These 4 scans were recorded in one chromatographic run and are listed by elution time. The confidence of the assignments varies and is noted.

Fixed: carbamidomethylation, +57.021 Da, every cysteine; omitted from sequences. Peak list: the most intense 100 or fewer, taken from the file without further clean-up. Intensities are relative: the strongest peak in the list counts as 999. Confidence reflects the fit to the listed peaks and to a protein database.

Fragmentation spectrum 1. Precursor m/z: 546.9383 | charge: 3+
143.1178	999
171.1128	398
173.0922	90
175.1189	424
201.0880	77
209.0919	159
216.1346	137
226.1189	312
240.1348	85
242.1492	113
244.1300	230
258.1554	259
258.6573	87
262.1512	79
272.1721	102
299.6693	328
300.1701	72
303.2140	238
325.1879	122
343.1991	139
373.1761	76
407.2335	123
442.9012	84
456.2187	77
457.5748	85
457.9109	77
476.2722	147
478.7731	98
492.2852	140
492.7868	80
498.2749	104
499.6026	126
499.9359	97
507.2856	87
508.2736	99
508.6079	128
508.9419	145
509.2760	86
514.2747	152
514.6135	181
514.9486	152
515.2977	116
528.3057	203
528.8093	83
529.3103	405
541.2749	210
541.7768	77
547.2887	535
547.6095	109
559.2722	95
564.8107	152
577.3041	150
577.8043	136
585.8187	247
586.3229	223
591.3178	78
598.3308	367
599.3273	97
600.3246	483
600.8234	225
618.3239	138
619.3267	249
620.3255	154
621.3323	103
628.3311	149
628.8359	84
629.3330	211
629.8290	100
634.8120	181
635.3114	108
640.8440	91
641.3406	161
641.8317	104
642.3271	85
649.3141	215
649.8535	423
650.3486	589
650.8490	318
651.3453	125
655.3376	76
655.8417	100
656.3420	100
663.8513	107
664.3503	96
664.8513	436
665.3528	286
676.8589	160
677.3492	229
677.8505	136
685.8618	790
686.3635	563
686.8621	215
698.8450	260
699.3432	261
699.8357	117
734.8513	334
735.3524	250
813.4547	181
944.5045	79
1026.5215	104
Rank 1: GLAEDVTRTT[+79.9663]PSRR (0.65) or GLAEDVTRT[+79.9663]TPSRR (0.15) or GLAEDVT[+79.9663]RTTPSRR (0.15)
The site of the modification is ambiguous.
Source protein: Paralemmin-1 (Palm, Q9Z0P4)
Organism: Mus musculus
Observed mass: 1637.793 Da
Annotated peaks, taking the likeliest candidate: y1 175.1189, y4 515.2977, y4^2 258.1554, y9^2 577.3041, y10^2 634.8120, y11^2 699.3432, y12^2 734.8513, b2 171.1128, b3 242.1492, y4-NH3 498.2749, y5-H3PO4 598.3308, y5-H3PO4^2 299.6693, y8-H3PO4^2 478.7731, y9-H3PO4^2 528.3057, y10-H3PO4^2 585.8187, y11-H3PO4^2 650.3486, y12-H3PO4^2 685.8618, b10-H3PO4 1026.5215, a2 143.1178, precursor-H3PO4^3 514.2747, y4^2 M+1 258.6573, y5-H3PO4^2 M+1 300.1701, precursor-H3PO4^3 M+1 514.6135, precursor-H3PO4^3 M+2 514.9486, y9-H3PO4^2 M+1 528.8093, y9^2 M+1 577.8043, y10-H3PO4^2 M+1 586.3229, y10^2 M+1 635.3114, y11-H3PO4^2 M+1 650.8490, y11-H3PO4^2 M+2 651.3453, y12-H3PO4^2 M+1 686.3635, y12-H3PO4^2 M+2 686.8621, y12^2 M+1 735.3524

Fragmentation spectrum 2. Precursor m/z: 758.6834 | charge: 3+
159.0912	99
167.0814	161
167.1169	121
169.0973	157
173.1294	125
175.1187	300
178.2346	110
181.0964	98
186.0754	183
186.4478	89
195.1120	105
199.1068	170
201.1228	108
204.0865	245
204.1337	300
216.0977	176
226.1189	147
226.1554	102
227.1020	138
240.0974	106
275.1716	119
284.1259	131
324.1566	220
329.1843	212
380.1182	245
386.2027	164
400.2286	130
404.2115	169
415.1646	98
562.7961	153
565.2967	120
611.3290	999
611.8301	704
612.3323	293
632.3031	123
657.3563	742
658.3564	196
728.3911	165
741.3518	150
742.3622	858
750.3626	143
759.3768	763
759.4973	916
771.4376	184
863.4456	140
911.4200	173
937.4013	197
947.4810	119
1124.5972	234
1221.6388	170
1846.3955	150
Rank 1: SQGGGDSVS[+79.9663]PTPPEGLAPGVEAGK (0.50) or SQGGGDSVSPT[+79.9663]PPEGLAPGVEAGK (0.25) or SQGGGDS[+79.9663]VSPTPPEGLAPGVEAGK (0.10)
The site of the modification is ambiguous.
Source protein: Active breakpoint cluster region-related protein (Abr, Q5SSL4)
Organism: Mus musculus
Observed mass: 2273.028 Da
Annotated peaks, taking the likeliest candidate: y2 204.1337, y3 275.1716, y4 404.2115, y7 657.3563, y7^2 329.1843, y8 728.3911, y12 1124.5972, y12^2 562.7961, y13 1221.6388, y13^2 611.3290, b2 216.0977, y4-H2O 386.2027, internal-APG 226.1189, internal-PEG 284.1259, internal-PPE 324.1566, internal-PPEGLA 565.2967, y13^2 M+1 611.8301, y13^2 M+2 612.3323, y7 M+1 658.3564

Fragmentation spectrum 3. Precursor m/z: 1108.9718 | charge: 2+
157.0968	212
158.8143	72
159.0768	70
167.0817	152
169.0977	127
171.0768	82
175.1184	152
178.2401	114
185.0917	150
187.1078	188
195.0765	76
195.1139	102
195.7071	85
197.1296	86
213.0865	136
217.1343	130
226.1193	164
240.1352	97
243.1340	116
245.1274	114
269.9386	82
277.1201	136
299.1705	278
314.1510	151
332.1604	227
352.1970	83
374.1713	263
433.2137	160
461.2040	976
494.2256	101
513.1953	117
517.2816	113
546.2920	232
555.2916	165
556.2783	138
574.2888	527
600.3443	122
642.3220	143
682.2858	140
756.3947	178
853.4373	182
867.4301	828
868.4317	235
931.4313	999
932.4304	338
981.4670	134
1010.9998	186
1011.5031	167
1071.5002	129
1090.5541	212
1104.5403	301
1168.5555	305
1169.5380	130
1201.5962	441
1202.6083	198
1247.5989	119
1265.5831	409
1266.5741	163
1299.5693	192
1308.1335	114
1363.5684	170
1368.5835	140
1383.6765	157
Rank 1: SPFEIIS[+79.9663]PPAS[+79.9663]PPEM[+15.9949]TGQR (0.99)
Mass error: +1.3 ppm
Source protein: Microtubule-associated protein 1A (Map1a, Q9QYR6)
Organism: Mus musculus
Observed mass: 2215.929 Da
Order not fixed by the main ion series: S1-P2, I6-S7, P8-S11, P12-Q18
Annotated peaks: y1 175.1184, y8 931.4313, y12 1363.5684, y12^2 682.2858, b2 185.0917, b3 332.1604, b4 461.2040, b5 574.2888, y8-CH4SO 867.4301, y10-H3PO4 1071.5002, y11-H3PO4 1168.5555, y12-H3PO4 1265.5831, y12-CH4SO 1299.5693, b2-H2O 167.0817, b3-H2O 314.1510, b5-H2O 556.2783, b7-H3PO4 756.3947, b8-H3PO4 853.4373, a2 157.0968, a5 546.2920, internal-TG 159.0768, internal-PA 169.0977, internal-PP 195.1139, internal-PF-CO 217.1343, internal-EI 243.1340, internal-PF 245.1274, internal-FE 277.1201, internal-PFE 374.1713, y8-CH4SO M+1 868.4317, y8 M+1 932.4304

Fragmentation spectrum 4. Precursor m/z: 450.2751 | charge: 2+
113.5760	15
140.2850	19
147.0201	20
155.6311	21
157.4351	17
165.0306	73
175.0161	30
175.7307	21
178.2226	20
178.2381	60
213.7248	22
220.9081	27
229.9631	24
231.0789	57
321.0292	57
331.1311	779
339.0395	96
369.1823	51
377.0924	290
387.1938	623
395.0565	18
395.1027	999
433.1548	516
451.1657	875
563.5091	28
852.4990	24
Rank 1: ERTLPRK (0.45) or other (0.55)
Observed mass: 898.536 Da
Annotated peaks: b3 387.1938, b3-H2O 369.1823

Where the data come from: Origin (species): Mus musculus. Protease for the digest: trypsin. Instrument and fragmentation method: Orbitrap Fusion Lumos, HCD.